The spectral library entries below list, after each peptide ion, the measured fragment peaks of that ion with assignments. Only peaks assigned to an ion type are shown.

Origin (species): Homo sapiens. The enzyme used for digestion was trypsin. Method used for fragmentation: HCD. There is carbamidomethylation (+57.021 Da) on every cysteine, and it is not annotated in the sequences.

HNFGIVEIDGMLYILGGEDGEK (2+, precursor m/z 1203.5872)
```
110.072 50 (immonium H)
129.102 6 (y1-H2O)
130.087 5 (y1-NH3)
147.113 9 (y1)
224.114 6 (a2)
235.082 15 (b2-NH3)
252.109 100 (b2)
262.119 12 (internal-NF)
319.140 16 (internal-NFG)
333.177 40 (y3)
381.167 36 (b3-H2O)
399.177 25 (b3)
432.225 9 (internal-NFGI)
439.173 4 (b4-NH3)
448.204 21 (y4)
456.199 20 (b4)
541.288 30 (a5)
552.256 8 (b5-NH3)
569.283 55 (b5)
577.246 7 (y5)
634.267 24 (y6)
640.357 10 (a6)
651.324 6 (b6-NH3)
668.352 40 (b6)
673.280 5 (y7-H2O)
691.289 86 (y7)
769.402 5 (a7)
780.368 6 (b7-NH3)
786.363 5 (y8-H2O)
797.394 32 (b7)
804.373 72 (y8)
910.478 21 (b8)
917.457 38 (y9)
1008.488 5 (b9-NH3)
1025.506 27 (b9)
1080.520 30 (y10)
1193.607 15 (y11)
1194.601 20 (y11 isotope)
1195.079 19 (p-NH3 2+)
1213.567 14 (b11)
1326.654 18 (b12)
1381.670 38 (y13)
1489.716 16 (b13)
1496.692 24 (y14)
1602.805 14 (b14)
1603.800 16 (b14 isotope)
1609.781 19 (y15)
1715.890 10 (b15)
1716.886 11 (b15 isotope)
1738.822 24 (y16)
1837.890 21 (y17)
1838.889 26 (y17 isotope)
2008.010 8 (y19)
2009.001 13 (y19 isotope)
2155.070 12 (y20)
```
Reliability: high, 90%
Runners-up: NHFGIVEIDGMLYILGGEDGEK [very low, 10%]